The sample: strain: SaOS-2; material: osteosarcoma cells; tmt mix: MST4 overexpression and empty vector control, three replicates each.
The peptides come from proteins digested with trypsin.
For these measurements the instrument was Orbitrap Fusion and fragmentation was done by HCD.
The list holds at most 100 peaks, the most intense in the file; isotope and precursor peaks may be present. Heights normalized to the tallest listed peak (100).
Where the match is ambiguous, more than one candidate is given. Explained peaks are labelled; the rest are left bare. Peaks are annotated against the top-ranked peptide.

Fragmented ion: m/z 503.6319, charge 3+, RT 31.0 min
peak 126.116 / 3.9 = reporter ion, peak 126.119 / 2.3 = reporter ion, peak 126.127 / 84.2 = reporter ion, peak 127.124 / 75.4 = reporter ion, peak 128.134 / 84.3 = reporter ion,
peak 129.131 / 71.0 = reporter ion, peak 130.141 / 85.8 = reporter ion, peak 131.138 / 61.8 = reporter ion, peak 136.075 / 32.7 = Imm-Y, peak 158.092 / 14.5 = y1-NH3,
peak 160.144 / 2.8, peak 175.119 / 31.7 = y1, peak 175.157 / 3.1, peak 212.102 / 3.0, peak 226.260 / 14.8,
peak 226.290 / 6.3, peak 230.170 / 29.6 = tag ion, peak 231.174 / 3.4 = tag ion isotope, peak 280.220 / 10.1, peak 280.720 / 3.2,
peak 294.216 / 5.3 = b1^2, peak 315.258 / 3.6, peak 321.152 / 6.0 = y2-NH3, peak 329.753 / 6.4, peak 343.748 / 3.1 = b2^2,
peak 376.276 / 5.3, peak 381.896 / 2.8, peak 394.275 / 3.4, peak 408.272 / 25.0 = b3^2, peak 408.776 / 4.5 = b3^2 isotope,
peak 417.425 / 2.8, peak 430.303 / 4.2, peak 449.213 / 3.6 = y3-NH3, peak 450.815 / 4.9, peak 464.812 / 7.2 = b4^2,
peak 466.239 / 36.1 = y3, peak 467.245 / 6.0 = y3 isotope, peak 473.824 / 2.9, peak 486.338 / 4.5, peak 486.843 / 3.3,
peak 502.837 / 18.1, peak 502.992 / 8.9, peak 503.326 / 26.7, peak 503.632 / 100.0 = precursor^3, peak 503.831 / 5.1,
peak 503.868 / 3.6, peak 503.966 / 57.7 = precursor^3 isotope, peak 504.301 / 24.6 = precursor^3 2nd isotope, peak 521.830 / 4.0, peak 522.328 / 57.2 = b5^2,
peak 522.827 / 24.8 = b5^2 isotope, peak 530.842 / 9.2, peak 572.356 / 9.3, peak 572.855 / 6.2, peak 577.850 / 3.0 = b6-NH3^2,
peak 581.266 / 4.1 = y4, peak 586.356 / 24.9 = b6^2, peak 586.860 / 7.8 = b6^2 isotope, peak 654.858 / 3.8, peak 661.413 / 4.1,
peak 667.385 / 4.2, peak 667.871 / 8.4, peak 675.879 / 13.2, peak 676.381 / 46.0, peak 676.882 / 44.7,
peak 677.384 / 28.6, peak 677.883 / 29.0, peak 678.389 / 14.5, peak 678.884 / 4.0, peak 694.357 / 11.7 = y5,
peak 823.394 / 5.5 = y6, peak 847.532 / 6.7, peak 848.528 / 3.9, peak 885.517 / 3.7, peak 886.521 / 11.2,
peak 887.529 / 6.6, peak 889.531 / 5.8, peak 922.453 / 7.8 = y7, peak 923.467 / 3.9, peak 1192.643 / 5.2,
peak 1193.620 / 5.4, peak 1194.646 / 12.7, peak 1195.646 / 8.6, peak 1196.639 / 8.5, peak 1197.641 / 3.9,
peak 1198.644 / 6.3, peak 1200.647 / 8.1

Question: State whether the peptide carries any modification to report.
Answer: Yes, list a TMT 6/10/11-plex tag on the N-terminus and a TMT 6/10/11-plex tag on K1.

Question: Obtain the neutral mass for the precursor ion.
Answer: 1507.874 Da = 3 × (m/z − 1.00728).

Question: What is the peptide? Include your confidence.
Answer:
* (tmt)-K(tmt)VELDQYR (0.99)